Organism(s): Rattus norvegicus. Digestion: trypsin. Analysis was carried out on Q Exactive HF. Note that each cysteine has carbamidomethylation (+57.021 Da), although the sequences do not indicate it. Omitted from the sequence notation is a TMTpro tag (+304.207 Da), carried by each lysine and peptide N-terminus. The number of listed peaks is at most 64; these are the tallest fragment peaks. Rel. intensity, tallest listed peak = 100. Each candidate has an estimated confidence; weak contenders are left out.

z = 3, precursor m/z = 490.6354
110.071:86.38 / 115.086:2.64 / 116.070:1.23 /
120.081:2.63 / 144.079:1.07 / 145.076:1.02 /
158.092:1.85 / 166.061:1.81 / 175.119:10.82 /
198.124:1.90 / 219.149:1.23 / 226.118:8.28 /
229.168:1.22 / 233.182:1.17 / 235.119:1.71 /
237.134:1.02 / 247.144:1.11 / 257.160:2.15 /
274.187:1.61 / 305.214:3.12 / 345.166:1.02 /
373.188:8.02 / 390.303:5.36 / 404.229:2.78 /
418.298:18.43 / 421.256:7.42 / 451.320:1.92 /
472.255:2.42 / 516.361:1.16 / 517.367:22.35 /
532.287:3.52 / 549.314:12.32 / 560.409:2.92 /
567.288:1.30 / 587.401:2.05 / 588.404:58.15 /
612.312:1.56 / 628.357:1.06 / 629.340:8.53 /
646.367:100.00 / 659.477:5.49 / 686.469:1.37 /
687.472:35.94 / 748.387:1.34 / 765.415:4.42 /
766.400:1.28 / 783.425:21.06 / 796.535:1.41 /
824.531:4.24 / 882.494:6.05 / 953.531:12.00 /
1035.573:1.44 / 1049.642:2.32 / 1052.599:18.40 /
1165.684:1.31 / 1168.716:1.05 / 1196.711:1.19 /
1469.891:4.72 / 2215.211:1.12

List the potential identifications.
1. IVAVHPQFVR (99%)

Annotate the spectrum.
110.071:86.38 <imm H> / 115.086:2.64 <?> / 116.070:1.23 <?> /
120.081:2.63 <imm F> / 144.079:1.07 <?> / 145.076:1.02 <?> /
158.092:1.85 <y1-NH3> / 166.061:1.81 <?> / 175.119:10.82 <y1> /
198.124:1.90 <int. PQ-CO> / 219.149:1.23 <int. FV-CO> / 226.118:8.28 <int. PQ> /
229.168:1.22 <?> / 233.182:1.17 <?> / 235.119:1.71 <int. HP> /
237.134:1.02 <int. VH> / 247.144:1.11 <int. FV> / 257.160:2.15 <y2-NH3> /
274.187:1.61 <y2> / 305.214:3.12 <whole tag> / 345.166:1.02 <?> /
373.188:8.02 <int. PQF> / 390.303:5.36 <a1> / 404.229:2.78 <y3-NH3> /
418.298:18.43 <b1> / 421.256:7.42 <y3> / 451.320:1.92 <?> /
472.255:2.42 <int. PQFV> / 516.361:1.16 <?> / 517.367:22.35 <b2> /
532.287:3.52 <y4-NH3> / 549.314:12.32 <y4> / 560.409:2.92 <a3> /
567.288:1.30 <?> / 587.401:2.05 <?> / 588.404:58.15 <b3> /
612.312:1.56 <?> / 628.357:1.06 <?> / 629.340:8.53 <y5-NH3> /
646.367:100.00 <y5> / 659.477:5.49 <a4> / 686.469:1.37 <?> /
687.472:35.94 <b4> / 748.387:1.34 <?> / 765.415:4.42 <?> /
766.400:1.28 <y6-NH3> / 783.425:21.06 <y6> / 796.535:1.41 <a5> /
824.531:4.24 <b5> / 882.494:6.05 <y7> / 953.531:12.00 <y8> /
1035.573:1.44 <y9-NH3> / 1049.642:2.32 <b7> / 1052.599:18.40 <y9> /
1165.684:1.31 <?> / 1168.716:1.05 <a8> / 1196.711:1.19 <b8> /
1469.891:4.72 <p> / 2215.211:1.12 <?>

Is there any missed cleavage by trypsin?
No missed cleavages.

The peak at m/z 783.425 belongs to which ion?
That's y6 at m/z 783.425, in other words the last 6 residues (HPQFVR), charge 1+.

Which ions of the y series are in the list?
y1, y2, y3, y4, y5, y6, y7, y8 and y9.

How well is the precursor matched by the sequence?
Expected m/z 490.6352; deviation +0.3 ppm.